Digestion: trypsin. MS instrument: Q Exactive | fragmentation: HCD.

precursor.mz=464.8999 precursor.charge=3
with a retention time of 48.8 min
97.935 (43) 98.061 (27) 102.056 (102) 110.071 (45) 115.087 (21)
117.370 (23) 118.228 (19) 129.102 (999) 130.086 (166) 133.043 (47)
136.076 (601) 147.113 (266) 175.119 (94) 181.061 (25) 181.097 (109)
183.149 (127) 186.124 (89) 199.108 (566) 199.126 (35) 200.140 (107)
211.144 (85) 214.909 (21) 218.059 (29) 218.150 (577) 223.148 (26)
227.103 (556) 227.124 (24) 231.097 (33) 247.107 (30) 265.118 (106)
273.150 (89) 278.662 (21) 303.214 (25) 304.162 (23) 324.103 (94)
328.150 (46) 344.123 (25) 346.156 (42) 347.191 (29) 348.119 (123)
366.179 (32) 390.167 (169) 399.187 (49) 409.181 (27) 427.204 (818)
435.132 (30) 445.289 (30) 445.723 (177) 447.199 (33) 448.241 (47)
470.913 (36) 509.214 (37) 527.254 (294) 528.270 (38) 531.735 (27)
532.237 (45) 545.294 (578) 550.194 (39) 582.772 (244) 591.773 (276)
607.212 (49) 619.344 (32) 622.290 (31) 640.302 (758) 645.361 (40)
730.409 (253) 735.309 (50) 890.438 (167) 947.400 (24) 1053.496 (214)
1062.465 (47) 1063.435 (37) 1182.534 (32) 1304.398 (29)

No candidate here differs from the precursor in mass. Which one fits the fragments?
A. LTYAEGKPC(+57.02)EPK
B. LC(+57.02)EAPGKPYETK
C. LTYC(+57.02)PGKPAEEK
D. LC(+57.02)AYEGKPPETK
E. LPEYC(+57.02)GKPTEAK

E fits best.

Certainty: almost certain, 99%
What each peak is:
y1+ +K	147.113
y2+ +A	218.150
y3+ +E	347.191
y4+ +T	448.241
y5+ +P	545.294
y5++	273.150
y7+ +GK	730.409
y8+ +C(+57.02)	890.438
y8++	445.723
y9+ +Y	1053.496
y9++	527.254
y10+ +E	1182.534
y10++	591.773
y11++ +P	640.302
y11+++	427.204
b2+ +LP	211.144
y1-H2O+	129.102
y1-NH3+	130.086
y2-H2O+	200.140
y5-NH3+	528.270
y10-H2O++	582.772
a2+	183.149
int. PT-H2O	181.097
int. GK	186.124
int. PT	199.108
int. C(+57.02)G	218.059
int. PE	227.103
int. TE	231.097
int. YC(+57.02)	324.103
int. PTE	328.150
int. C(+57.02)GK	346.156
int. PEY	390.167
int. PTEA	399.187
int. YC(+57.02)GK	509.214
int. PEYC(+57.02)	550.194
int. PEYC(+57.02)GK	735.309
E immonium	102.056
C(cam) immonium	133.043
Y immonium	136.076